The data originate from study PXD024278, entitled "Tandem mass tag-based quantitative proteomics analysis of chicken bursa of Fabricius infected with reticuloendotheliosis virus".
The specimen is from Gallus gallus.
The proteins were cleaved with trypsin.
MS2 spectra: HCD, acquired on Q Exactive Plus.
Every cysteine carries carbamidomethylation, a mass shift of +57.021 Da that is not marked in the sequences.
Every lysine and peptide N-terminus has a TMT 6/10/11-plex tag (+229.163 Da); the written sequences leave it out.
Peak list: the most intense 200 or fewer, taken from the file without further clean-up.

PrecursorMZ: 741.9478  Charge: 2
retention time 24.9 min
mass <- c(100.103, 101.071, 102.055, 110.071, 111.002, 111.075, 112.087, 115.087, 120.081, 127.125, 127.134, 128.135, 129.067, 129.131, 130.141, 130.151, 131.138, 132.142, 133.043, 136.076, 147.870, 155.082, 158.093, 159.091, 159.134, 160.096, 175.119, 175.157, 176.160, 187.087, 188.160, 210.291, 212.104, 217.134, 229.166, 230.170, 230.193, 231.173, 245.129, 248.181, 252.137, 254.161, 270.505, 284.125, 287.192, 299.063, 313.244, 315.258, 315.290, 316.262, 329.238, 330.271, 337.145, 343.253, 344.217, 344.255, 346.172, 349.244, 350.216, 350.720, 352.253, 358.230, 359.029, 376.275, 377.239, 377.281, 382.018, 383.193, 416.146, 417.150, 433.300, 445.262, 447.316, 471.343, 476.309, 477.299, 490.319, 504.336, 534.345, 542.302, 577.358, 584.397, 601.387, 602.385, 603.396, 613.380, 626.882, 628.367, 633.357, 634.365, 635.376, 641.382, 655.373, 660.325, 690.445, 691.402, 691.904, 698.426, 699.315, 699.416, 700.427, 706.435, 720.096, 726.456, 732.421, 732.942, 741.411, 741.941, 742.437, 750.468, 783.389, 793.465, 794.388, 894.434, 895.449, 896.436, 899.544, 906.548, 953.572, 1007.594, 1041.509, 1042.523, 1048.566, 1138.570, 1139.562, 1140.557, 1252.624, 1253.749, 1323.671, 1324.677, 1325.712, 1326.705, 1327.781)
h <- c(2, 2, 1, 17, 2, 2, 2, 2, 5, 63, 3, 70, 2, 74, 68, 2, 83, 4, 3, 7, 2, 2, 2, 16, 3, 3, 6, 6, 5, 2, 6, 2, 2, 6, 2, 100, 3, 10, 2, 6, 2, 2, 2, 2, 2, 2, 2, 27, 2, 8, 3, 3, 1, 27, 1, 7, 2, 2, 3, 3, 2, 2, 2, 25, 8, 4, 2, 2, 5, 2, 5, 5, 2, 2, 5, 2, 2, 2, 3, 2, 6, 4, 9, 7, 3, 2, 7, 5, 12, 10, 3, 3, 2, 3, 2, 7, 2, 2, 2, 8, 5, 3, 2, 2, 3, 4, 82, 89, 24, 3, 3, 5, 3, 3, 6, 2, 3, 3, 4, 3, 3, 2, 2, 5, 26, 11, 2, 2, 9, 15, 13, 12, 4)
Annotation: 376.275 is y1, 447.316 is y2, 534.345 is y3, 706.435 is y5, 793.465 is y6, 906.548 is y7, 1007.594 is y8, 377.239 is b1, 476.309 is b2, 577.358 is b3, 690.445 is b4, 445.262 is y7-NH3^2+, 349.244 is a1, 732.942 is prec-H2O^2+, 120.081 is immonium F, 230.170 is whole tag, 127.125 is reporter, 127.134 is reporter, 128.135 is reporter, 129.131 is reporter, 130.141 is reporter, 131.138 is reporter, 132.142 is reporter isotope, 231.173 is whole tag isotope, 377.281 is y1 isotope
Peptide: FVTLSATSAK (prob. 0.90)
PTMs: only the fixed ones
Elemental formula: C62[13C]8H117N13[15N]2O19
Calculated mass: 1481.8859 Da
Precursor mass error: -3.3 ppm
Intensity explained: 45%
Bond coverage: 8 of 9
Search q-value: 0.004
Source protein: ATPase WRNIP1 (WRNIP1, A0A8V0YDY1)
Location: 188-197
Protein's organism: Gallus gallus
Residues whose order the peaks leave open: A6-T7